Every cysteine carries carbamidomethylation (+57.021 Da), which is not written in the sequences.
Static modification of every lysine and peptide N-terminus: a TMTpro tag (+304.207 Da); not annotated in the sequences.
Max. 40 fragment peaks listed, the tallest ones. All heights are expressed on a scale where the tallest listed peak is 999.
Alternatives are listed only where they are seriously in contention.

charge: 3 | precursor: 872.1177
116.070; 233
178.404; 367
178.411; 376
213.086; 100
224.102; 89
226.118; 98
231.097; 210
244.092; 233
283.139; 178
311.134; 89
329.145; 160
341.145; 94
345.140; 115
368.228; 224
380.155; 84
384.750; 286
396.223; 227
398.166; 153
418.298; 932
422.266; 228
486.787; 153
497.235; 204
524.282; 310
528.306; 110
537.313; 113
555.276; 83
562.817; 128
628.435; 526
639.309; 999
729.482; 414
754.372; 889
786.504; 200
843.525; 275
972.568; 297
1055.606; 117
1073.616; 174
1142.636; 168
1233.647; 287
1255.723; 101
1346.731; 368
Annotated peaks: 116.070 is y1; 231.097 is y2; 754.372 is y8; 418.298 is b1; 628.435 is b3; 729.482 is b4; 786.504 is b5; 843.525 is b6; 972.568 is b7; 1073.616 is b8; 1233.647 is b9; 1346.731 is b10; 213.086 is y2-H2O; 341.145 is y3-H2O; 639.309 is y7-H2O; 1055.606 is b8-H2O; 226.118 is PGA internal; 244.092 is QD internal; 283.139 is PGAG internal; 329.145 is PSGS internal; 345.140 is TGGE internal; 396.223 is PGAGL internal; 524.282 is PGAGLQ internal; 555.276 is PLTGGE internal
Call: LPLTGGETCLPSGSSVPGAGLQDP (prob. 0.99)
Molecular formula: C106[13C]7H185N27[15N]2O39S; Monoisotopic mass: 2613.3281 Da; Mass error: +1.2 ppm; Intensity explained: 72%; Backbone bonds with an ion: 12 of 23

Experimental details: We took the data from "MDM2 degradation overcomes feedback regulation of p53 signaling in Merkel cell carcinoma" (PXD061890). The sample was prepared from Homo sapiens. Protease for the digest: trypsin. Acquisition: HCD on Orbitrap Fusion Lumos.